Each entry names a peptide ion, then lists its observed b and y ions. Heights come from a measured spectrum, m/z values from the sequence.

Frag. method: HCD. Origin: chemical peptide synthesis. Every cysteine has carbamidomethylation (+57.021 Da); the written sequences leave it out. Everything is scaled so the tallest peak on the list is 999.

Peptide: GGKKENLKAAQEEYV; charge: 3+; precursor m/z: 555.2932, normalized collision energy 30
118.086|270 = y(1)
243.145|20 = b(3)
281.150|350 = y(2)
371.240|30 = b(4)
463.775|20 = b(9)++
499.293|40 = b(10)++
500.283|40 = b(5)
563.322|130 = b(11)++
614.326|40 = b(6)
627.844|260 = b(12)++
692.365|999 = b(13)++
727.410|80 = b(7)
773.897|290 = b(14)++
775.415|20 = y(13)++
855.505|30 = b(8)
926.542|20 = b(9)
997.579|20 = b(10)

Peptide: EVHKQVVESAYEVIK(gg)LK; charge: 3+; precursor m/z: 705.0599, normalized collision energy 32
147.113|260 = y(1)
229.118|370 = b(2)
260.197|280 = y(2)
361.203|80 = b(6)++
366.177|170 = b(3)
494.272|80 = b(4)
502.335|889 = y(3)
518.775|70 = b(9)++
554.293|120 = b(10)++
615.419|999 = y(4)
622.331|190 = b(5)
635.825|100 = b(11)++
714.487|719 = y(5)
721.399|280 = b(6)
806.422|160 = b(14)++
820.468|150 = b(7)
843.530|819 = y(6)
949.510|120 = b(8)
1006.593|450 = y(7)
1036.542|90 = b(9)
1107.579|160 = b(10)
1164.662|110 = y(9)

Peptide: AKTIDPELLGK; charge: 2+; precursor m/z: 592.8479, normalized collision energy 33
147.113|180 = y(1)
200.139|549 = b(2)
204.134|250 = y(2)
301.187|160 = b(3)
317.218|220 = y(3)
414.271|40 = b(4)
430.302|170 = y(4)
529.298|120 = b(5)
557.329|110 = y(10)++
559.345|30 = y(5)
656.398|999 = y(6)
755.393|60 = b(7)
771.425|340 = y(7)
868.477|80 = b(8)
884.509|270 = y(8)
981.562|30 = b(9)
985.556|699 = y(9)

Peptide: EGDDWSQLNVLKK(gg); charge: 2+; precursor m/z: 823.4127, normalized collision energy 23
261.156|829 = y(1)
389.251|869 = y(2)
417.125|200 = b(4)
502.335|549 = y(3)
601.403|450 = y(4)
603.205|270 = b(5)
615.354|190 = y(9)++
672.867|140 = y(10)++
715.446|759 = y(5)
730.381|250 = y(11)++
758.891|150 = y(12)++
818.295|130 = b(7)
828.530|589 = y(6)
931.379|200 = b(8)
956.589|310 = y(7)
1043.621|999 = y(8)
1144.491|330 = b(10)
1229.700|270 = y(9)
1257.575|290 = b(11)
1385.670|180 = b(12)

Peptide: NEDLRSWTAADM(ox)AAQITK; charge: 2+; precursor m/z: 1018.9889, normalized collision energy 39
147.113|380 = y(1)
244.093|340 = b(2)
248.160|869 = y(2)
359.120|190 = b(3)
361.245|320 = y(3)
472.204|70 = b(4)
489.303|80 = y(4)
537.254|120 = b(9)++
560.340|110 = y(5)
628.305|260 = b(5)
630.286|300 = b(11)++
631.377|50 = y(6)
703.804|60 = b(12)++
901.416|509 = b(7)
1002.464|290 = b(8)
1073.501|340 = b(9)
1144.538|280 = b(10)
1259.565|999 = b(11)

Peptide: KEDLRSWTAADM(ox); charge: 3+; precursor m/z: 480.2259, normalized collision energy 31
166.053|679 = y(1)
258.145|30 = b(2)
281.080|370 = y(2)
352.117|50 = y(3)
373.172|140 = b(3)
458.238|70 = b(7)++
486.256|50 = b(4)
508.762|240 = b(8)++
544.280|619 = b(9)++
579.799|390 = b(10)++
637.312|999 = b(11)++
642.357|40 = b(5)
915.468|30 = b(7)
1087.553|20 = b(9)